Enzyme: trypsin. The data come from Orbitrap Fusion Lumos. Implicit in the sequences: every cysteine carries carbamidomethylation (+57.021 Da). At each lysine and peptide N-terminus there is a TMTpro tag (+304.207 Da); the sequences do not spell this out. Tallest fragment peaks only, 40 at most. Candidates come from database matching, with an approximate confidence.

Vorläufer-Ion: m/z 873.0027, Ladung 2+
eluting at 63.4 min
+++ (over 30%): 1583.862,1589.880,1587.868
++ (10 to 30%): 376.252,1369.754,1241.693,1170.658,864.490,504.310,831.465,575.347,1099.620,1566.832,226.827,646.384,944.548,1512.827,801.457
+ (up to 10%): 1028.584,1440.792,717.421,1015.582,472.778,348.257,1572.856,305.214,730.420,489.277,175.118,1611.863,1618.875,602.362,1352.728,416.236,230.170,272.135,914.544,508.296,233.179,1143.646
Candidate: AQAAANIAQLTVNR (0.99)
PTMs: only the fixed ones
Chemical formula: C68[13C]7H130N22[15N]2O23
Error: -0.4 ppm
Explained intensity: 49%
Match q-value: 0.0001
Residues whose order the peaks leave open: T11-N13
Identified fragments:
b(1): 376.252
y(13): 1369.754
y(12): 1241.693
y(11): 1170.658
precursor-NH3^2: 864.490
b(2): 504.310
b(6): 831.465
b(3): 575.347
y(10): 1099.620
b(4): 646.384
b(7): 944.548
y(7): 801.457
y(9): 1028.584
b(5): 717.421
b(8): 1015.582
a(1): 348.257
whole tag: 305.214
y(6): 730.420
y(4): 489.277
y(1): 175.118
y(5): 602.362
y(13)-NH3: 1352.728
y(2)-NH3: 272.135
y(8): 914.544
b(9): 1143.646